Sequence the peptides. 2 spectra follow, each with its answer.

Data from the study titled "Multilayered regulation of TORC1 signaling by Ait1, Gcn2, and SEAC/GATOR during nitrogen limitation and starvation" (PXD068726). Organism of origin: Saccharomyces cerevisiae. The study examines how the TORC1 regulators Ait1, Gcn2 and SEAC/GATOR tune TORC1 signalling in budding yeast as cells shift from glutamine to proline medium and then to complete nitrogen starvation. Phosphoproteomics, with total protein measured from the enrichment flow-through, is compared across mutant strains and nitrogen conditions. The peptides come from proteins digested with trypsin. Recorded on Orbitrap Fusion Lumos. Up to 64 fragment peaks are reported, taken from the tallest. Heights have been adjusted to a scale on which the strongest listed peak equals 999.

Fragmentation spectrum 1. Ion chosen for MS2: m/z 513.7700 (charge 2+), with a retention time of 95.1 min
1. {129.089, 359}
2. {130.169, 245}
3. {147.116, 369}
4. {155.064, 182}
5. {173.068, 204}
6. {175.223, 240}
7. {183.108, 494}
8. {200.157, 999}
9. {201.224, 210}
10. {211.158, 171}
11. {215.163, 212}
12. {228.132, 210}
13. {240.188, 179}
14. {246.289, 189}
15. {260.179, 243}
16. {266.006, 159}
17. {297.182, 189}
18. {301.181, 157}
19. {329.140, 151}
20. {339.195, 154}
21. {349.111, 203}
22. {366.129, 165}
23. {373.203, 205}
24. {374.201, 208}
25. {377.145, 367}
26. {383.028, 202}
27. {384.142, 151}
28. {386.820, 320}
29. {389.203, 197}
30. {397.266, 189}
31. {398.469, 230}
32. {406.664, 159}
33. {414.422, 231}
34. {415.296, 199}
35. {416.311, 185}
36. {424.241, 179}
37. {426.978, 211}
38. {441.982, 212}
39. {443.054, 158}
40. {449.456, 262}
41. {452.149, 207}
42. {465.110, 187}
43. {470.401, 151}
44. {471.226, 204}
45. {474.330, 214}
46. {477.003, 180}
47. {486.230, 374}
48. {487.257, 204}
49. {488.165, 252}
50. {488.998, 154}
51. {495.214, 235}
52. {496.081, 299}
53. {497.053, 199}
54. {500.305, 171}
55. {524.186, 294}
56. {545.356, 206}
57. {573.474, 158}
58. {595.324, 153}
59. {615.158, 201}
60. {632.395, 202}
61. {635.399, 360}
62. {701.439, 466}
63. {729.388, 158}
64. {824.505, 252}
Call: NLS(ph)SATLIK [0.85] or NLSS(ph)ATLIK [0.05]
The site of the modification is ambiguous.
Error: +9.4 ppm | Backbone bonds with an ion: 5 of 8 | Order not fixed by the main ion series: N1-L2, T6-I8
Peaks accounted for (best match): 701.44: y7-H3PO4; 147.12: y1; 474.33: y4; 228.13: b2; 545.36: y5; 632.40: y6

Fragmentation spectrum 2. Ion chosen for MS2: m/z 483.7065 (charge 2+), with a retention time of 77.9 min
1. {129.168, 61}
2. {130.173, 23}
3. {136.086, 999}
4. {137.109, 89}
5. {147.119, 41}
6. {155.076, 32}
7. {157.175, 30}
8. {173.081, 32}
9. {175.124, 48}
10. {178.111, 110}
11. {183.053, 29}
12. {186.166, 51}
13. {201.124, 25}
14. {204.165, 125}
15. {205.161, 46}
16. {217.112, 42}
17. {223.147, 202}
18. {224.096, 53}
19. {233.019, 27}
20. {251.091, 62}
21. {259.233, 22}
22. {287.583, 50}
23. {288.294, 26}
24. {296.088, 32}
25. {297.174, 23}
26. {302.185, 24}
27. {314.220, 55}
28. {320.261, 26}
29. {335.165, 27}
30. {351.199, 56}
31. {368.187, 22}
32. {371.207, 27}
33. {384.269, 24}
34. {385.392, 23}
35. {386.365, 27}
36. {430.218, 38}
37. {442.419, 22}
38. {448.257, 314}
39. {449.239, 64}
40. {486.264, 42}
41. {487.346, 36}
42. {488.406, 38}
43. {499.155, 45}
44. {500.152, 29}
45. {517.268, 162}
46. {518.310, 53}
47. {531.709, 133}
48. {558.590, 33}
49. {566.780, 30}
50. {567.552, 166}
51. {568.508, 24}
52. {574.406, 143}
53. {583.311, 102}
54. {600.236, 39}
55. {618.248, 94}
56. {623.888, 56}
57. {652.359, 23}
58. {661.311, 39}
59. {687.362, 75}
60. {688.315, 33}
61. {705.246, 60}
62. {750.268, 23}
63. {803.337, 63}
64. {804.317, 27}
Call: YSTS(ph)PFGK [0.85]
Error: +9.2 ppm | Backbone bonds with an ion: 3 of 7 | Order not fixed by the main ion series: S2-S4, F6-K8
Peaks accounted for: 448.26: y4; 517.27: y5-H3PO4; 803.34: y7; 351.20: y3